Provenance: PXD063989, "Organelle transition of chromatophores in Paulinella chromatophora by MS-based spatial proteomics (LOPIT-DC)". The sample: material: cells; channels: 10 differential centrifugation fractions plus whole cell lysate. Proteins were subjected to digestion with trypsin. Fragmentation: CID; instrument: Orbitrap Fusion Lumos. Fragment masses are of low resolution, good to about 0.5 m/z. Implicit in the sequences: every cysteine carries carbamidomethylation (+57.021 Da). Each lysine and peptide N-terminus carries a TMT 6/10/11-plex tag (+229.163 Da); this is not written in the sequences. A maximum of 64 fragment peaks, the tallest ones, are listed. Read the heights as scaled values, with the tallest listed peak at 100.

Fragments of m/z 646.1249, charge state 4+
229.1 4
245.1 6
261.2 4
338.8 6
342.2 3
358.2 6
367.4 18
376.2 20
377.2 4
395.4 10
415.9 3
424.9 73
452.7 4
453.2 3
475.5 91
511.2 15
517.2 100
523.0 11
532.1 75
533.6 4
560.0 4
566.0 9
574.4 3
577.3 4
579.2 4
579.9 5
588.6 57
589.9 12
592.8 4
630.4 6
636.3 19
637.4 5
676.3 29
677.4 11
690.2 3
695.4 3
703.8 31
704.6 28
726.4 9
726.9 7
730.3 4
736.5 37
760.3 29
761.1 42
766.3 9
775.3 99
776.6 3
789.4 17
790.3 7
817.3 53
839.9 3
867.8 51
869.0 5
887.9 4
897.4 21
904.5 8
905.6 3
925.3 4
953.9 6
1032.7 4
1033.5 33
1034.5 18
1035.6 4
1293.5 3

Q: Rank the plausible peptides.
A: M[+15.9949]EAVLDEPYILLTDKK, 0.99

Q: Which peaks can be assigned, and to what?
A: 367.4 y2^2, 376.2 y1, 395.4 b5^2, 424.9 y3^2, 475.5 y4^2, 517.2 y9^3 or b7^2, 532.1 y5^2, 566.0 b8^2, 577.3 b3, 588.6 y6^2, 636.3 y12^3, 676.3 b4, 677.4 b4 M+1, 703.8 b10^2, 726.4 y8^2, 760.3 b11^2, 766.3 y9-H2O^2 or y9-NH3^2, 775.3 y9^2, 789.4 b5, 790.3 b5 M+1, 817.3 b12^2, 867.8 b13^2, 897.4 y11^2, 904.5 b6, 905.6 b6 M+1, 1033.5 b7, 1034.5 b7 M+1, 1293.5 b9

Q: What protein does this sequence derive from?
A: Chaperonin GroEL (groEL, B1X3Z7), residues 210 to 225; it is shared, with other genes numbering 1.

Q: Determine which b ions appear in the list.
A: b3, b4, b5, b6, b7, b8, b9, b10, b11, b12 and b13.